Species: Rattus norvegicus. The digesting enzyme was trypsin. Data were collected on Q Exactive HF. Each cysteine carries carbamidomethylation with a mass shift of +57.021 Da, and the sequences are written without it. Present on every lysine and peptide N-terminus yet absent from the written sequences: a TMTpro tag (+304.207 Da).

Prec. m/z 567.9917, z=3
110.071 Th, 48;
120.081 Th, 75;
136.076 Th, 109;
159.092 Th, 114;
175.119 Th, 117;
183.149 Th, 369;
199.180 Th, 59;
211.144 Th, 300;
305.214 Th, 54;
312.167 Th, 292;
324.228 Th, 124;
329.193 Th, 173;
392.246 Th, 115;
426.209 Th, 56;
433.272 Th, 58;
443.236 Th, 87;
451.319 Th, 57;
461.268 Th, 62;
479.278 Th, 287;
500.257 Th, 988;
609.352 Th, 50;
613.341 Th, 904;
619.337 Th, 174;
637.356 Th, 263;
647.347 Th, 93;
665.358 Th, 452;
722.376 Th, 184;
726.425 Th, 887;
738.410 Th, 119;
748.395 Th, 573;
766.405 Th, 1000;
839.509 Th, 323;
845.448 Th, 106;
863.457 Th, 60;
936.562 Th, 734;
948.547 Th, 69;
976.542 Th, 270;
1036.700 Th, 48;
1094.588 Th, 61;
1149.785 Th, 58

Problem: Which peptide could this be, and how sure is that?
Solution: SSWTPLLLGNPGR
Chance of being right: 99%

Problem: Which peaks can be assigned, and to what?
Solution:
* 159.092 = W immonium
* 175.119 = y1
* 183.149 = internal PL-28
* 211.144 = internal PL
* 305.214 = tag ion
* 312.167 = y3-17
* 324.228 = internal PLL
* 329.193 = y3
* 392.246 = b1
* 426.209 = y4-17
* 443.236 = y4
* 461.268 = b2-18
* 479.278 = b2
* 500.257 = y5
* 613.341 = y6
* 647.347 = b3-18
* 665.358 = b3
* 726.425 = y7
* 738.410 = a4
* 748.395 = b4-18
* 766.405 = b4
* 839.509 = y8
* 845.448 = b5-18
* 863.457 = b5
* 936.562 = y9
* 948.547 = a6
* 976.542 = b6

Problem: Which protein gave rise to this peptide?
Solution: 11-beta-hydroxysteroid dehydrogenase 1 (Hsd11b1, P16232), residues 257 to 269; number of other genes with the same peptide: 1.

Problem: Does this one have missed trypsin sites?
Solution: No, none.

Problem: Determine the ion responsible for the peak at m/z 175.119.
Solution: Ion y1 is the peak at m/z 175.119: the last residue (R), charge 1+.